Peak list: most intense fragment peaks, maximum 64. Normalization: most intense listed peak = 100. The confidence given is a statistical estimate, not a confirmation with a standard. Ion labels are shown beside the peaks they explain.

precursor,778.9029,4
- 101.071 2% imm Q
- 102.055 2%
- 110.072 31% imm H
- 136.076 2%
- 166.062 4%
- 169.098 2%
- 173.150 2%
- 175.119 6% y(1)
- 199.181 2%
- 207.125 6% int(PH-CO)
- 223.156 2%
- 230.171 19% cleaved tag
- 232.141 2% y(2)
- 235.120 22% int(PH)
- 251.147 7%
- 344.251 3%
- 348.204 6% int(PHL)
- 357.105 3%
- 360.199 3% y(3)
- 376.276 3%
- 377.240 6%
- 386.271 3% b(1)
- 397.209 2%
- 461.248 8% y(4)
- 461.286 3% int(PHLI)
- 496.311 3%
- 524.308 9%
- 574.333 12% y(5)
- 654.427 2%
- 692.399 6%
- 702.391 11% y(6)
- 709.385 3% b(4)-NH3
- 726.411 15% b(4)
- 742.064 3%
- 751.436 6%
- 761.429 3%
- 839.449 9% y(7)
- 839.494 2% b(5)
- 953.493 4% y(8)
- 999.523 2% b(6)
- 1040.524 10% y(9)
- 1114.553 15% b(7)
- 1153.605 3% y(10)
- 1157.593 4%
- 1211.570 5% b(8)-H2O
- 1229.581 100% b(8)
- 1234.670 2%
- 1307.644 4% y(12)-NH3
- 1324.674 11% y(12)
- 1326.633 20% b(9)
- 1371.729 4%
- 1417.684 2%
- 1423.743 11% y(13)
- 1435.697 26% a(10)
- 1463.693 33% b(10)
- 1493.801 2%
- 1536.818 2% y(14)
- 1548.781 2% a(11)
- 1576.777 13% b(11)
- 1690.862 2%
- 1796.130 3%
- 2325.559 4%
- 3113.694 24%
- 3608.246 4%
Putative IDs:
- (tmt)-RPQDIC(cam)DDPHLIVGNISNHQLTQGR 0.99
Elemental formula: C128[13C]4H215N42[15N]O42S; Precursor error: -0.3 ppm; Matched intensity: 77%; Backbone bonds with an ion: 21 of 24; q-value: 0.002; Organism: Homo sapiens; Order taken from the database: P2-D4, G14-N15

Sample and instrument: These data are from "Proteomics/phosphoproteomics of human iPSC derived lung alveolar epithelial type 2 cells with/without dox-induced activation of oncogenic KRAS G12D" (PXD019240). The sample was sourced from Homo sapiens. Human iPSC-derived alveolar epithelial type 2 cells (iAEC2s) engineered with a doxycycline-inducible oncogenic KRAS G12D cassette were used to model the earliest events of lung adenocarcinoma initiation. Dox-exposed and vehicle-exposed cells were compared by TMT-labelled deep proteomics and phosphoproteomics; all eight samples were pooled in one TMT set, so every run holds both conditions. The sample: strain: iPSC line with NKX2-1 GFP and SFTPC tdTomato reporters; material: iPSC-derived alveolar epithelial type 2 cells; genotype: doxycycline-inducible KRAS G12D in AAVS1; extract: whole proteome; tmt mix: doxycycline vs vehicle. Protease used: trypsin. Measured on Q Exactive HF-X. Charge deconvolution was applied to those fragments whose charge was readable.